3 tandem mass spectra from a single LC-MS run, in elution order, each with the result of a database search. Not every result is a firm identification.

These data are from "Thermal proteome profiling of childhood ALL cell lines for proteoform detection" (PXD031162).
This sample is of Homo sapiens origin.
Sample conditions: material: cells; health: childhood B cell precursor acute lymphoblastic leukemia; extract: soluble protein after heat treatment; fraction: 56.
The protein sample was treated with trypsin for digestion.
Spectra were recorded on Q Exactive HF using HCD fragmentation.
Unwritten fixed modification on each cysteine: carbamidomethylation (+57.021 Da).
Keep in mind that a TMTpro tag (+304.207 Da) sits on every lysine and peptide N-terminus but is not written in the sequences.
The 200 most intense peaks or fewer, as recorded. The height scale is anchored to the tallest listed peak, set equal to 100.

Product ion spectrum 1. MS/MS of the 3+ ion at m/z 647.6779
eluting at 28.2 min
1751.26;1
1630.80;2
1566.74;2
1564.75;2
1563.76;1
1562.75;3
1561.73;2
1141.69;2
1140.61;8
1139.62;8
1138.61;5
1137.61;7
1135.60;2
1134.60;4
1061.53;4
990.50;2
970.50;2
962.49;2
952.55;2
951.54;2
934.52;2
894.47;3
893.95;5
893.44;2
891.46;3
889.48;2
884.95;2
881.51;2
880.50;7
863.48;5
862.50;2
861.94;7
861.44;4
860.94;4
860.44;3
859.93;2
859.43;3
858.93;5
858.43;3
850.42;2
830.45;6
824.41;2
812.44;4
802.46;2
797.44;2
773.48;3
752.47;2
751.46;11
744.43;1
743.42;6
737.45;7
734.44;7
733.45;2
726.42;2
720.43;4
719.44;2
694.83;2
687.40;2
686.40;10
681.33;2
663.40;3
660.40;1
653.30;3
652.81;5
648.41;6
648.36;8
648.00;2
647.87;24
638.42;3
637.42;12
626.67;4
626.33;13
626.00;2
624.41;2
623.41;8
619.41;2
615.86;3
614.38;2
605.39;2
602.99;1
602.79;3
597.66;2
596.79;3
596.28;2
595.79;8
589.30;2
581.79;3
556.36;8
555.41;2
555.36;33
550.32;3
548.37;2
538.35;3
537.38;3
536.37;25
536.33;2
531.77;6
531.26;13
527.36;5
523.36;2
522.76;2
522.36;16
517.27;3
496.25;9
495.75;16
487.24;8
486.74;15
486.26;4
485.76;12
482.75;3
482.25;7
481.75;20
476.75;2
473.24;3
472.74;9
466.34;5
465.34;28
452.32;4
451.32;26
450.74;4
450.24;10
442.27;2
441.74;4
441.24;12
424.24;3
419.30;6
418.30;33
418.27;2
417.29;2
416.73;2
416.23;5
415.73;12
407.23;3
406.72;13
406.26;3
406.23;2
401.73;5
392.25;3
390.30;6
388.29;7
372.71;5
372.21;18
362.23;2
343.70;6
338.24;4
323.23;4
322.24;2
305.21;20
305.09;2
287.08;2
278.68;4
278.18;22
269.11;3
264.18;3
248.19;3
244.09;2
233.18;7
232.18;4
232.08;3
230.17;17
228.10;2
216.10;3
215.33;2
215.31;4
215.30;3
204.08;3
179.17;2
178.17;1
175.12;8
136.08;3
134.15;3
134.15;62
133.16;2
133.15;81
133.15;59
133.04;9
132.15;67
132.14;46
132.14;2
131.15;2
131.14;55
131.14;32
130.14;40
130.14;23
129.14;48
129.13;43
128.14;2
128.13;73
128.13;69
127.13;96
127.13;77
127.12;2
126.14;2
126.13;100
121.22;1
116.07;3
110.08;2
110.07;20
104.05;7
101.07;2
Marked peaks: none made
Possible sequences: unassigned

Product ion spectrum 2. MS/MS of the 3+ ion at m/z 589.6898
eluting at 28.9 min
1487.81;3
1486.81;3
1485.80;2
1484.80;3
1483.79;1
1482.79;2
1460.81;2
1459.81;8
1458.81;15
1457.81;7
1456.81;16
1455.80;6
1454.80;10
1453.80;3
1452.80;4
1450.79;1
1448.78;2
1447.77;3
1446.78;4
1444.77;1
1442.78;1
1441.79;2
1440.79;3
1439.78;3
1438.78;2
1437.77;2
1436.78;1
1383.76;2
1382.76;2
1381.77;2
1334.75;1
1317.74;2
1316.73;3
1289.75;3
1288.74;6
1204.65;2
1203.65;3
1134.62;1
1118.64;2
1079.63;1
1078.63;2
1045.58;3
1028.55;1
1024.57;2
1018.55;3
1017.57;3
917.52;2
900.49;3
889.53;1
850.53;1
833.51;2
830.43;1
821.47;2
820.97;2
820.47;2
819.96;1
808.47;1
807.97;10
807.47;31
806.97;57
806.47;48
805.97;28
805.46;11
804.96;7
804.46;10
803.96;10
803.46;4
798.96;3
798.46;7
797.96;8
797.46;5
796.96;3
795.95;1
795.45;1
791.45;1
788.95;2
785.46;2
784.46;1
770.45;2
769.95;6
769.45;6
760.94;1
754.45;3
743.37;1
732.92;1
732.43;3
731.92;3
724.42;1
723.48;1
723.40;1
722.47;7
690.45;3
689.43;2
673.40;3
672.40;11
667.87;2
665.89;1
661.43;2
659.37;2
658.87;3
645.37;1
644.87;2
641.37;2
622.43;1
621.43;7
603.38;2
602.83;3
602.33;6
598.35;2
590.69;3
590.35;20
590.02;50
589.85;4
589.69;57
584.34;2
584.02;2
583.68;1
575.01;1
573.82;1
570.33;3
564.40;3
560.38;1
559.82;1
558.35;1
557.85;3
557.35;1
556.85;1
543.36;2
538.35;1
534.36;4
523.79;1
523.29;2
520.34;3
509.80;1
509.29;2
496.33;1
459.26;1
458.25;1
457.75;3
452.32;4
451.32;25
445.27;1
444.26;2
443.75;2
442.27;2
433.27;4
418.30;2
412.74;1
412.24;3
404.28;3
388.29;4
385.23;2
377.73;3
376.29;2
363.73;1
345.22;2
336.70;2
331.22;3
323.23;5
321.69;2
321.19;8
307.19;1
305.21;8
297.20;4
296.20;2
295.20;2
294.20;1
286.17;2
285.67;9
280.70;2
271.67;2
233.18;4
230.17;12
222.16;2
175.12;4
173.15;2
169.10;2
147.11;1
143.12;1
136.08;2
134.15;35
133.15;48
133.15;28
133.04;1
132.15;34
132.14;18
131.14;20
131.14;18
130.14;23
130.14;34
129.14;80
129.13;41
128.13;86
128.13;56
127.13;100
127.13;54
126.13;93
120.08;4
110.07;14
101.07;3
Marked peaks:
- y1 +K, 451.32
- y2 +I, 564.40
- y3 +G, 621.43
- y4 +T, 722.47
- y5 +Q, 850.53
- y7 +PM, 1078.63
- b1 +V, 404.28
- b2 +R, 560.38
- b2^2, 280.70
- b3 +E, 689.43
- b3^2, 345.22
- b5 +PM, 917.52
- b5^2, 459.26
- b6 +Q, 1045.58
- b6^2, 523.29
- b7^2 +T, 573.82
- b8 +G, 1203.65
- b8^2, 602.33
- b9 +I, 1316.73
- b9^2, 658.87
- y5-NH3, 833.51
- b2-NH3, 543.36
- b3-NH3, 672.40
- b3-NH3^2, 336.70
- b4-NH3, 769.45
- b4-NH3^2, 385.23
- b5-NH3, 900.49
- b6-NH3, 1028.55
- a1, 376.29
- a3, 661.43
- a5, 889.53
- a9, 1288.74
- p-H2O^3, 583.68
- p-NH3^3, 584.02
- p^3, 589.69
- imm. Q, 101.07
- intact tag, 305.21
- reporter ion, 126.13
- reporter ion, 127.13
- reporter ion, 127.13
- reporter ion, 128.13
- reporter ion, 128.13
- reporter ion, 129.13
- reporter ion, 129.14
- reporter ion, 130.14
- reporter ion, 130.14
- reporter ion, 131.14
- reporter ion, 131.14
- reporter ion, 132.14
- reporter ion, 132.15
- reporter ion, 133.15
- reporter ion, 133.15
- reporter ion, 134.15
- y1 iso1, 452.32
- b6^2 iso1, 523.79
- p-NH3^3 iso1, 584.34
- p^3 iso1, 590.02
- p^3 iso2, 590.35
- p^3 iso3, 590.69
- b8^2 iso1, 602.83
- y3 iso1, 622.43
- b9^2 iso1, 659.37
- b3-NH3 iso1, 673.40
- y4 iso1, 723.48
- b4-NH3 iso1, 770.45
- y7 iso1, 1079.63
- b8 iso1, 1204.65
- a9 iso1, 1289.75
- b9 iso1, 1317.74
Possible sequences: {"VREPMQTGIK": "99%"}

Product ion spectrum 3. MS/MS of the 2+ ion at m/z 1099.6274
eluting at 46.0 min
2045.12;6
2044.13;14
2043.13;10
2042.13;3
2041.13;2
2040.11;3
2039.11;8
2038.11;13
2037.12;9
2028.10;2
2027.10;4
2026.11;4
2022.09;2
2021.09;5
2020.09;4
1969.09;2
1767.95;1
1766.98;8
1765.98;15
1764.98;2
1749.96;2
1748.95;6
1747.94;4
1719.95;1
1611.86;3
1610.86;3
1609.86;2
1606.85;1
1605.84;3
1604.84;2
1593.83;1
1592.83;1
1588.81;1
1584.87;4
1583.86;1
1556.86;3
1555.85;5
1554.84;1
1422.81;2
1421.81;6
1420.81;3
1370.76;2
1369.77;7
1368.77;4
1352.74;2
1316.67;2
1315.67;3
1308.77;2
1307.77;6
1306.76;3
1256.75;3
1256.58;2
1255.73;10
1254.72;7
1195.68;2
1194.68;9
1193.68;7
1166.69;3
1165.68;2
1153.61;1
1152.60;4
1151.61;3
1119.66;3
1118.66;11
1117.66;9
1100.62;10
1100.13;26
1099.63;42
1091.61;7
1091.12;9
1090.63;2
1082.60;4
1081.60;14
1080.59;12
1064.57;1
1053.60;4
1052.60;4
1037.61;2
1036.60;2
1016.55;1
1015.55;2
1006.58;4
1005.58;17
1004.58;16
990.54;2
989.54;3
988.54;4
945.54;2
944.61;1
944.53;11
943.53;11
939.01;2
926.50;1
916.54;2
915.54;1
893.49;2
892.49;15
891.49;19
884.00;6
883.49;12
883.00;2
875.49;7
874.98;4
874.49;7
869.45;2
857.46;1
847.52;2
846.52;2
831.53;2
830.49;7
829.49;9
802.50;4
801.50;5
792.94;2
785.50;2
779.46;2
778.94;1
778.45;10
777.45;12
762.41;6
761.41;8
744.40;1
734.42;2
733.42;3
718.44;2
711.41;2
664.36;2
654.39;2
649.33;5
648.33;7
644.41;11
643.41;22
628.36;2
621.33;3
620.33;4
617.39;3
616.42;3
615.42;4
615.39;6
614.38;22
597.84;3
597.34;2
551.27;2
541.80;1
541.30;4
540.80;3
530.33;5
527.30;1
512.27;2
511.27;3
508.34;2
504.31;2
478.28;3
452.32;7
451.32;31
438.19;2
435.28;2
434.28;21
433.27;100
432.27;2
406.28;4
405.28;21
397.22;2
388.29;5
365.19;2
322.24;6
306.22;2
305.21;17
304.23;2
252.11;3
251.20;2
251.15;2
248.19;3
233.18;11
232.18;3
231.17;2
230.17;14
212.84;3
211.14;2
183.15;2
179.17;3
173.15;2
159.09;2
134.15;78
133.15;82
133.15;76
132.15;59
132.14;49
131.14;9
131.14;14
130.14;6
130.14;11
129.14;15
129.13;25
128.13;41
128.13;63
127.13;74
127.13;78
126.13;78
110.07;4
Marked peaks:
- y1 +K, 451.32
- y2 +Y, 614.38
- y3 +Y, 777.45
- y4 +N, 891.49
- y5 +L, 1004.58
- y6 +L, 1117.66
- y7 +H, 1254.72
- y8 +N, 1368.77
- y9 +W, 1554.84
- y11 +PL, 1764.98
- y11^2, 883.00
- b1 +Q, 433.27
- b2 +P, 530.33
- b3 +L, 643.41
- b4 +W, 829.49
- b5 +N, 943.53
- b6 +H, 1080.59
- b6^2, 540.80
- b7 +L, 1193.68
- b7^2, 597.34
- b8 +L, 1306.76
- b9 +N, 1420.81
- b10 +Y, 1583.86
- y11-NH3, 1747.94
- b5-NH3, 926.50
- a1, 405.28
- a3, 615.42
- a4, 801.50
- a5, 915.54
- a6, 1052.60
- a7, 1165.68
- internal PL-CO, 183.15
- internal PL, 211.14
- internal HL, 251.15
- internal NH, 252.11
- internal NHL, 365.19
- internal PLW, 397.22
- internal WNH, 438.19
- internal NHLL, 478.28
- internal PLWN, 511.27
- internal LWNH, 551.27
- internal PLWNH, 648.33
- internal PLWNHL, 761.41
- imm. H, 110.07
- imm. W, 159.09
- intact tag, 305.21
- reporter ion, 126.13
- reporter ion, 127.13
- reporter ion, 127.13
- reporter ion, 128.13
- reporter ion, 128.13
- reporter ion, 129.13
- reporter ion, 129.14
- reporter ion, 130.14
- reporter ion, 130.14
- reporter ion, 131.14
- reporter ion, 131.14
- reporter ion, 132.14
- reporter ion, 132.15
- reporter ion, 133.15
- reporter ion, 133.15
- reporter ion, 134.15
- intact tag iso1, 306.22
- a1 iso1, 406.28
- b1 iso1, 434.28
- b1 iso2, 435.28
- y1 iso1, 452.32
- internal PLWN iso1, 512.27
- b6^2 iso1, 541.30
- b6^2 iso2, 541.80
- b7^2 iso1, 597.84
- y2 iso1, 615.39
- a3 iso1, 616.42
- b3 iso1, 644.41
- internal PLWNH iso1, 649.33
- internal PLWNHL iso1, 762.41
- y3 iso1, 778.45
- y3 iso2, 779.46
- a4 iso1, 802.50
- b4 iso1, 830.49
- y11^2 iso1, 883.49
- y11^2 iso2, 884.00
- y4 iso1, 892.49
- y4 iso2, 893.49
- a5 iso1, 916.54
- b5 iso1, 944.53
- b5 iso2, 945.54
- y5 iso1, 1005.58
- y5 iso2, 1006.58
- a6 iso1, 1053.60
- b6 iso1, 1081.60
- b6 iso2, 1082.60
- y6 iso1, 1118.66
- y6 iso2, 1119.66
- a7 iso1, 1166.69
- b7 iso1, 1194.68
- b7 iso2, 1195.68
- y7 iso1, 1255.73
- b8 iso1, 1307.77
- b8 iso2, 1308.77
- y8 iso1, 1369.77
- y8 iso2, 1370.76
- b9 iso1, 1421.81
- b9 iso2, 1422.81
- y9 iso1, 1555.85
- y9 iso2, 1556.86
- b10 iso1, 1584.87
- y11-NH3 iso1, 1748.95
- y11-NH3 iso2, 1749.96
- y11 iso1, 1765.98
- y11 iso2, 1766.98
Possible sequences: {"QPLWNHLLNYYK via the M+1 peak": "99%"}